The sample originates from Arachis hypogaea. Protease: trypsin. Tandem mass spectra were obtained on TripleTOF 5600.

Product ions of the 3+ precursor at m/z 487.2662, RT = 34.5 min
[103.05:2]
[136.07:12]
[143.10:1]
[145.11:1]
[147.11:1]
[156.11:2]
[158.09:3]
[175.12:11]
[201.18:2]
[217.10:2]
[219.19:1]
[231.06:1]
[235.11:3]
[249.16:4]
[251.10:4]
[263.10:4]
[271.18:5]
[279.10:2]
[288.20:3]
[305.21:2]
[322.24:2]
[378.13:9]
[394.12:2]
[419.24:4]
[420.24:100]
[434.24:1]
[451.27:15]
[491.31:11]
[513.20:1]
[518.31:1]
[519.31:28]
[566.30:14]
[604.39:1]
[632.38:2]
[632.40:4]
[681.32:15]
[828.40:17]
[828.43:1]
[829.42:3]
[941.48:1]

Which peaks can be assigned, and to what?
175.12: y1; 288.20: y2; 451.27: y3; 566.30: y4; 681.32: y5; 828.40: y6; 941.48: y7; 420.24: b1; 519.31: b2; 632.40: b3; 158.09: y1-NH3; 271.18: y2-NH3; 434.24: y3-NH3; 491.31: a2; 604.39: a3; 231.06: internal-DD; 235.11: internal-FD-CO; 263.10: internal-FD; 279.10: internal-DY; 378.13: internal-FDD; 394.12: internal-DDY; 136.07: Y immonium

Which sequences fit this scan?
(+304.21)-DVIFDDYLR (confidence 0.99)

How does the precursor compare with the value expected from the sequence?
Computed m/z 487.2627, giving +7.3 ppm error.